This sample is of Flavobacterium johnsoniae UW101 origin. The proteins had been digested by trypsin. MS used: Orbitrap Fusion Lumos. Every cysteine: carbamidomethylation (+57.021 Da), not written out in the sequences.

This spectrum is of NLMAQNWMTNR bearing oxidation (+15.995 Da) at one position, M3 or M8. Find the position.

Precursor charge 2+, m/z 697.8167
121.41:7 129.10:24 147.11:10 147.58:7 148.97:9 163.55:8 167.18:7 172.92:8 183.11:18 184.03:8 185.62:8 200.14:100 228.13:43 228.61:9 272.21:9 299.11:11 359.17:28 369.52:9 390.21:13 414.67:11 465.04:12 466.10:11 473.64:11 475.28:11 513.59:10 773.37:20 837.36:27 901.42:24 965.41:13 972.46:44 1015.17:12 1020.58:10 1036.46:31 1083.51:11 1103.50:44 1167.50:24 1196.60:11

The ion evidence from b3 at 359.17, y6 at 837.36 and y8 at 1036.46 matches a modified M8 and not a modification on M3. The modification is located at M8, i.e. NLMAQNWM[Oxidation]TNR.

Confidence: 0.99
Ions assigned: 200.14: a2 | 1103.50: y9-CH4SO | 972.46: y8-CH4SO | 228.13: b2 | 1036.46: y8 | 359.17: b3 | 837.36: y6 | 901.42: y7-CH4SO | 1167.50: y9 | 773.37: y6-CH4SO | 390.21: y3